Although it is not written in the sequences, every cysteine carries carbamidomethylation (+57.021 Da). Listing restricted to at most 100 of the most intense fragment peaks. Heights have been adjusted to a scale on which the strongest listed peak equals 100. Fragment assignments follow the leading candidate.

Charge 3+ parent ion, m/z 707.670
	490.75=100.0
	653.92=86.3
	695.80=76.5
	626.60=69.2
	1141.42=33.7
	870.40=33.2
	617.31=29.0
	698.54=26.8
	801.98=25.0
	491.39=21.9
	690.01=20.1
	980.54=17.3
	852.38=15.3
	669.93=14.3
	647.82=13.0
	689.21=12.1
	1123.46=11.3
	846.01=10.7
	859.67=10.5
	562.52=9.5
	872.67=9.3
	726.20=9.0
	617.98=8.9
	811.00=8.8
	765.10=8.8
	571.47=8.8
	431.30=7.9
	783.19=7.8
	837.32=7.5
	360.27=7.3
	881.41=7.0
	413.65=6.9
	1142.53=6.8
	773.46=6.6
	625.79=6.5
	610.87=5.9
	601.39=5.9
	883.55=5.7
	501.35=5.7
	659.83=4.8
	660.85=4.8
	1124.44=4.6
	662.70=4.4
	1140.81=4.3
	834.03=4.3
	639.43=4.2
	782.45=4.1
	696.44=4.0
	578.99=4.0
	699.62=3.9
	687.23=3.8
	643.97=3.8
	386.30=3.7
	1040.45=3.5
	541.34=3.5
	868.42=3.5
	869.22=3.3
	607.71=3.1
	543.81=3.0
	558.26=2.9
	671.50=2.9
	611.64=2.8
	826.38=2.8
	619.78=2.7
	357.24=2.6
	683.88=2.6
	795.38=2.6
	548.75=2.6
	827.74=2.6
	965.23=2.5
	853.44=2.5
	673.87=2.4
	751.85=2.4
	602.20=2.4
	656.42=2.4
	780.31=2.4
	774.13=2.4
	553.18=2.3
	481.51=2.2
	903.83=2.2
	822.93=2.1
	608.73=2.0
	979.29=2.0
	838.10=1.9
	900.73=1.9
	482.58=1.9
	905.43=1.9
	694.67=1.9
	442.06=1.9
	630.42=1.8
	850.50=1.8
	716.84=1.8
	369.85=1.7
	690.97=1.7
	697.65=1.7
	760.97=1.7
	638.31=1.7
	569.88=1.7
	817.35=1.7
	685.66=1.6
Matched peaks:
m/z 490.75: y10++
m/z 626.60: y13++
m/z 1141.42: b14
m/z 870.40: b11
m/z 617.31: y13-H2O++
m/z 801.98: y18-H2O++
m/z 980.54: y10
m/z 852.38: b11-H2O
m/z 1123.46: b14-H2O
m/z 846.01: b20++
m/z 859.67: y19-H2O++
m/z 562.52: b14-H2O++
m/z 872.67: b21-H2O++
m/z 726.20: y16++
m/z 811.00: y18++
m/z 571.47: b14++
m/z 431.30: y4
m/z 360.27: y3
m/z 1142.53: b14 13C
m/z 601.39: y6
m/z 883.55: y9
m/z 501.35: b6
m/z 1124.44: b14-H2O 13C
m/z 386.30: b5
m/z 1040.45: b13
m/z 558.26: b7
m/z 826.38: y8
m/z 853.44: b11-H2O 13C
m/z 602.20: y6 13C
Putative peptide: GSP(ox)GADGP(ox)AGAP(ox)GTPGPQGIAGQR
Reliability: 0.99
Modified residues: oxidation on P3, oxidation on P8 and oxidation on P12; Elemental formula: C86H137N29O34; Calculated mass: 2119.9883 Da; Explained intensity: 49%; Cleavages seen: 12 of 23; From protein: Collagen alpha-1(I) chain (COL1A1, P02452); Organism: Homo sapiens; Measured neutral mass: 2119.988 Da; Residues whose order the peaks leave open: G1-A5, A9-A11, P12-G13, P17-Q18, G19-I20, G22-R24

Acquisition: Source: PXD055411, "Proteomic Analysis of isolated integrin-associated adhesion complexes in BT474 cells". The specimen is from Homo sapiens. The instrument in this experiment was LTQ FT. Low-resolution MS/MS; allow 0.5 m/z on fragment masses.